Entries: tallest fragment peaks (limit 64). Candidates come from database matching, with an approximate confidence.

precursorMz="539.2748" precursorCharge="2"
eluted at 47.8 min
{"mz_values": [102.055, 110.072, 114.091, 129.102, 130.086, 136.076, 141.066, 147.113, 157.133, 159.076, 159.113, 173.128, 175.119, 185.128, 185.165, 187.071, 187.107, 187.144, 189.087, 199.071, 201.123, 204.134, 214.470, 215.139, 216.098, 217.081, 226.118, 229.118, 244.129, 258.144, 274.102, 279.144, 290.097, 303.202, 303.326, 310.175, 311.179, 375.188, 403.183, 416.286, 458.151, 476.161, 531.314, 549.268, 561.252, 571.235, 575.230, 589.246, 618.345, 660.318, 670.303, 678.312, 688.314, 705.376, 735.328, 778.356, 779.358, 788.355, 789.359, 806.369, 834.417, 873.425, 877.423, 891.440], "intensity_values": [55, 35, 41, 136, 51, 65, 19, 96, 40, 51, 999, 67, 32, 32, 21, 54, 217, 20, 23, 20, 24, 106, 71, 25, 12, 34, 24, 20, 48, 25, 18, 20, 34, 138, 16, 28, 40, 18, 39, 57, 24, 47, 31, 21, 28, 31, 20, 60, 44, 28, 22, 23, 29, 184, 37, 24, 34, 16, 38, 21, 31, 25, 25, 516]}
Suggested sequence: SVGESSDIVGK
How sure: high, 99%
PTMs: none; Molecular formula: C44H76N12O19; Calculated monoisotopic mass: 1076.5350 Da; Precursor error: +0.1 ppm; Bond coverage: 9 of 10; Residues whose order the peaks leave open: S1-V2
Explained peaks: y1 = 147.113; y2 = 204.134; y3 = 303.202; y4 = 416.286; y5 = 531.314; y6 = 618.345; y7 = 705.376; y8 = 834.417; y9 = 891.440; b2 = 187.107; b3 = 244.129; y1-H2O = 129.102; y1-NH3 = 130.086; y9-H2O = 873.425; b3-H2O = 226.118; a2 = 159.113; int(GE-CO) = 159.076; int(GE) = 187.071; int(ES-CO) = 189.087; int(ES-H2O) = 199.071; int(DI-CO) = 201.123; int(ES) = 217.081; int(DI) = 229.118; int(GES) = 274.102; int(SSD) = 290.097; int(SSDI) = 403.183; Imm-E = 102.055

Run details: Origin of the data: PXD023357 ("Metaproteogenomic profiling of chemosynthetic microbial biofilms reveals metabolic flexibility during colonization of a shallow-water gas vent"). Sample conditions: organism: microbial mat metagenome (Epsilon- and Gammaproteobacteria); material: filamentous microbial biofilm; setting: shallow-water marine gas vent, about 3 m depth; extract: total protein, Laemmli buffer and urea, in-gel trypsin digest; method: label-free nanoLC-MS/MS, C18, Q Exactive HF, data-dependent acquisition. The protease here was trypsin.